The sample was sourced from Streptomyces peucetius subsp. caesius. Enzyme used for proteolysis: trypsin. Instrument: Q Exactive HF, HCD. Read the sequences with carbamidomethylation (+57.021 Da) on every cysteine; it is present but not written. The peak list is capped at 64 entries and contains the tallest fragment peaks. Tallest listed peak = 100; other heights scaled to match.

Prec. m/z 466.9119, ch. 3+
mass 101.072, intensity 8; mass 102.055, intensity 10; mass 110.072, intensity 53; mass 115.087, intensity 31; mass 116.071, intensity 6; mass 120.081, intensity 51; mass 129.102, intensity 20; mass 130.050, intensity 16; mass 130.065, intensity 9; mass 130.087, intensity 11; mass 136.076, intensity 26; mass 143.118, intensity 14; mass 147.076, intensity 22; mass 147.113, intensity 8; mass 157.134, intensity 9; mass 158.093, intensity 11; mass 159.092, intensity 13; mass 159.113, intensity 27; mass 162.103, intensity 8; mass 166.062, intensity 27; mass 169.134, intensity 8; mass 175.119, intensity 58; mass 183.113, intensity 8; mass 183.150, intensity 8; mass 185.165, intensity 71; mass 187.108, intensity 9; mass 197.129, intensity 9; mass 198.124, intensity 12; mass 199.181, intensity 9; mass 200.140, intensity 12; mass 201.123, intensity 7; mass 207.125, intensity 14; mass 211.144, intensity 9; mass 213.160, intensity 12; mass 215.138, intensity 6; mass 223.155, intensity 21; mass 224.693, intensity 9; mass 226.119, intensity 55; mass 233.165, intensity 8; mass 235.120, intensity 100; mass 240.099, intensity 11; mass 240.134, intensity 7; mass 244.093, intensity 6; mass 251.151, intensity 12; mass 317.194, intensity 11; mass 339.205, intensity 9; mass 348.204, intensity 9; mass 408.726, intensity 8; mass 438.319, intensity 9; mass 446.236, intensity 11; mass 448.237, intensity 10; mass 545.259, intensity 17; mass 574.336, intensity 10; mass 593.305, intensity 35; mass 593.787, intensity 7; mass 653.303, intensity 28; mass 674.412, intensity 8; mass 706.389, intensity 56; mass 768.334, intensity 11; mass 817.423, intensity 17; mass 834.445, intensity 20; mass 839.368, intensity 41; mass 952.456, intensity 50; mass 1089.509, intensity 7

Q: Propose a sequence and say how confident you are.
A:
* VLPHIADWYER - confident, 99%

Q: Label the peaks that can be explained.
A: 102.055 is Imm-E | 110.072 is Imm-H | 136.076 is Imm-Y | 158.093 is y1-NH3 | 159.092 is Imm-W | 175.119 is y1 | 185.165 is a2 | 213.160 is b2 | 348.204 is internal-LPH | 545.259 is y8^2+ | 593.787 is y9^2+ | 653.303 is y4 | 768.334 is y5 | 839.368 is y6 | 952.456 is y7 | 1089.509 is y8